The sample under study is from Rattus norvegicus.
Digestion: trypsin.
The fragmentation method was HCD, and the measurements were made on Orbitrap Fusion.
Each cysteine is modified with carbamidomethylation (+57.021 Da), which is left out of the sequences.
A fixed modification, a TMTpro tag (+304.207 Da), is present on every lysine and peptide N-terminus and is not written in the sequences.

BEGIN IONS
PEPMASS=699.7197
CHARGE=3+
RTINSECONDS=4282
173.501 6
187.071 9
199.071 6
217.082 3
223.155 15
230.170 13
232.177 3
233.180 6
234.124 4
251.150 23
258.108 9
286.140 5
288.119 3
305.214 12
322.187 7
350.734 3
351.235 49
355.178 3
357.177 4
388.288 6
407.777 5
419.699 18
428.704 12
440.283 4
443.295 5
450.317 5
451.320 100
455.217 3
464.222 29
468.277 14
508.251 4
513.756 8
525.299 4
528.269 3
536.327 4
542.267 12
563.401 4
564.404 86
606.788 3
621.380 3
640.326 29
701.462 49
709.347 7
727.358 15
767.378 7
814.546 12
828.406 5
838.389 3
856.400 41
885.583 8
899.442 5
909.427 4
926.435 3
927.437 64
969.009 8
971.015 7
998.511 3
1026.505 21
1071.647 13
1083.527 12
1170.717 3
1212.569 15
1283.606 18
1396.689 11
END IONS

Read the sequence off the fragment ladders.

Charge 3+ and m/z 699.7197 put the neutral mass of the precursor at 2096.137 Da.

y ladder from the C-terminus, baseline water + proton = 19.018:
y1 451.320: +432.302 = K(+304.21)
y2 564.404: +113.084 = L/I
y3 701.462: +137.058 = H
y4 814.546: +113.084 = L/I
y5 885.583: +71.037 = A
y(n) 1071.647: +186.064 = perhaps W, or A + D, or E + G (order unknown)
y(n) 1170.717: +99.070 = V
Step from the last y ion to MH+: 926.43 = a gap, not read here

From a start of one proton (1.007), the b ions read from the N-terminal end:
b1 468.277: +467.270 = Y with the terminal +304.21
b2 525.299: +57.022 = G
b3 640.326: +115.027 = D
b4 727.358: +87.032 = S
b5 856.400: +129.042 = E
b6 927.437: +71.037 = A
b7 1026.505: +99.068 = V
b8 1083.527: +57.022 = G
b9 1212.569: +129.042 = E
b10 1283.606: +71.037 = A
b11 1396.689: +113.083 = L/I
Between the last b ion and the whole peptide (MH+ - H2O): 682.44 = a gap, not read here

The match is the peptide YGDSEAVGEALHLK. Its calculated mass is 2096.140 Da. The ladders do not distinguish L from I.

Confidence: 0.99
Annotation: 451.320 = y1; 564.404 = y2; 701.462 = y3; 351.235 = y3^2; 814.546 = y4; 407.777 = y4^2; 885.583 = y5; 443.295 = y5^2; 1071.647 = y7; 536.327 = y7^2; 1170.717 = y8; 621.380 = y9^2; 468.277 = b1; 525.299 = b2; 640.326 = b3; 727.358 = b4; 856.400 = b5; 927.437 = b6; 1026.505 = b7; 1083.527 = b8; 1212.569 = b9; 1283.606 = b10; 1396.689 = b11; 767.378 = b12^2; 709.347 = b4-H2O; 838.389 = b5-H2O; 909.427 = b6-H2O; 440.283 = a1; 828.406 = a5; 899.442 = a6; 998.511 = a7; 187.071 = internal GE; 199.071 = internal SE-H2O; 217.082 = internal SE; 223.155 = internal LH-CO; 251.150 = internal LH; 258.108 = internal GEA; 286.140 = internal VGE; 288.119 = internal SEA; 322.187 = internal ALH; 357.177 = internal EAVG; 305.214 = cleaved tag